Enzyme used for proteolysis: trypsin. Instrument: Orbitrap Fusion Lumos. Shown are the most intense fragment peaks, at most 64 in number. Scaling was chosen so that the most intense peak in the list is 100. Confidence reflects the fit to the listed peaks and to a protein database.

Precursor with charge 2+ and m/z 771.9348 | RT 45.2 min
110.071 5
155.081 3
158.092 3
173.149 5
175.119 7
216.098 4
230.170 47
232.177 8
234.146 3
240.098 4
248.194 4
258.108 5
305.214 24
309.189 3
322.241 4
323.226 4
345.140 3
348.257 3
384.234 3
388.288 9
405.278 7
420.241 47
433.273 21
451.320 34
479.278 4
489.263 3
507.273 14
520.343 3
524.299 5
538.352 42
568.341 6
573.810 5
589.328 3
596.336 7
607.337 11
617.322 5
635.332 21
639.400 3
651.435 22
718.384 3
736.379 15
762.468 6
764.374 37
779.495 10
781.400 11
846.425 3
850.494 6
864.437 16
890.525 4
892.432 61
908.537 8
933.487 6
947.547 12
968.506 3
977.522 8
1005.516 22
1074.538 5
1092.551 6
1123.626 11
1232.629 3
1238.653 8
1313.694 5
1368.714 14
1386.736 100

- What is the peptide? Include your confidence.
  - (+304.21)-DSQEQLSK(+304.21) 0.99

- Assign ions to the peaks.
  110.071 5 ?
155.081 3 ?
158.092 3 ?
173.149 5 ?
175.119 7 ?
216.098 4 internal SQ
230.170 47 ?
232.177 8 ?
234.146 3 ?
240.098 4 internal QE-H2O
248.194 4 ?
258.108 5 internal QE
305.214 24 intact tag
309.189 3 ?
322.241 4 ?
323.226 4 ?
345.140 3 internal SQE
348.257 3 ?
384.234 3 ?
388.288 9 ?
405.278 7 ?
420.241 47 b1
433.273 21 ?
451.320 34 y1
479.278 4 a2
489.263 3 b2-H2O
507.273 14 b2
520.343 3 y2-H2O
524.299 5 ?
538.352 42 y2
568.341 6 ?
573.810 5 ?
589.328 3 ?
596.336 7 ?
607.337 11 a3
617.322 5 b3-H2O
635.332 21 b3
639.400 3 ?
651.435 22 y3
718.384 3 ?
736.379 15 a4
762.468 6 y4-NH3
764.374 37 b4
779.495 10 y4
781.400 11 ?
846.425 3 ?
850.494 6 ?
864.437 16 a5
890.525 4 y5-H2O
892.432 61 b5
908.537 8 y5
933.487 6 ?
947.547 12 ?
968.506 3 ?
977.522 8 a6
1005.516 22 b6
1074.538 5 b7-H2O
1092.551 6 b7
1123.626 11 y7
1232.629 3 ?
1238.653 8 ?
1313.694 5 ?
1368.714 14 ?
1386.736 100 ?

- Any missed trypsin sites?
  Zero.

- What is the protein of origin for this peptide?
  Rho-associated protein kinase 2 (Rock2, P70336), residues 998 to 1005.

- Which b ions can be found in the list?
  b1, b2, b3, b4, b5, b6 and b7.

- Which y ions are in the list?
  y1, y2, y3, y4, y5 and y7.